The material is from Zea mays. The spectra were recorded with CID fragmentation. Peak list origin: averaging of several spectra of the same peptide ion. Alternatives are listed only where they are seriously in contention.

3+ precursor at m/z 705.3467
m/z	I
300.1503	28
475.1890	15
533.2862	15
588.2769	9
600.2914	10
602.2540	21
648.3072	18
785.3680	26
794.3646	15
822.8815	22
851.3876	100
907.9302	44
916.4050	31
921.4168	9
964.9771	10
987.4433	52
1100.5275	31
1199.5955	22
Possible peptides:
1. GELLGGC(cam)DIVIAMHDSGELK (almost certain)
PTMs: carbamidomethylation on C7
Calculated monoisotopic mass: 2113.0184 Da
Explained intensity: 86%
Bond coverage: 11 of 19
Interpreted peaks: y16 2+ (851.3876) | y9 (987.4433) | y17 2+ (907.9302) | y10 (1100.5275) | y8 (916.4050) | b3 (300.1503) | y7 (785.3680) | y15 2+ (822.8815) | y11 (1199.5955) | y6 (648.3072) | y14 2+ (794.3646) | y5 (533.2862) | y11 2+ (600.2914)